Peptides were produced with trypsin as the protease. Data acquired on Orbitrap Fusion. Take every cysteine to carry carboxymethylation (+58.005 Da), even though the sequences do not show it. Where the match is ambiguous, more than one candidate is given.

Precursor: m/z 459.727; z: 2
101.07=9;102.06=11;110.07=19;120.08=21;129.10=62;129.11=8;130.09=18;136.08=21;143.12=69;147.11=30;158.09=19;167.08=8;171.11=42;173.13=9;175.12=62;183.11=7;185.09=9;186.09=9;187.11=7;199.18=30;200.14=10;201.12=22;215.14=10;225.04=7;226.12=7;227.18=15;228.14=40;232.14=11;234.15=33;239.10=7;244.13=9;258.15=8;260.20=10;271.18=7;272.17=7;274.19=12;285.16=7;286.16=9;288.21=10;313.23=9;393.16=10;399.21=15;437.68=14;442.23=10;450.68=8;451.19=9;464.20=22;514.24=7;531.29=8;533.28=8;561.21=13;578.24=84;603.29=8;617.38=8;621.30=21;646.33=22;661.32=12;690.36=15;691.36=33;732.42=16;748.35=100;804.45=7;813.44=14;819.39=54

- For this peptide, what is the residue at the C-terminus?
  R, arginine.

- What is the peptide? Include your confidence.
  VAGINACGR, very high

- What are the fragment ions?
  175.12 -> y1 +R, 232.14 -> y2 +G, 393.16 -> y3 +C, 464.20 -> y4 +A, 578.24 -> y5 +N, 748.35 -> y7 +GI, 819.39 -> y8 +A, 171.11 -> b2 +VA, 228.14 -> b3 +G, 158.09 -> y1-NH3, 561.21 -> y5-NH3, 143.12 -> a2, 200.14 -> a3, 186.09 -> NA internal, 285.16 -> GIN internal, 129.11 -> Imm-R

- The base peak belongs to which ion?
  The annotation at m/z 748.35 is y7, which stands for the last 7 residues (GINACGR), charge 1+.

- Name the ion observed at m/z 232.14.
  Ion: y2. m/z: 232.14. Corresponds to the last 2 residues (GR), charge 1+.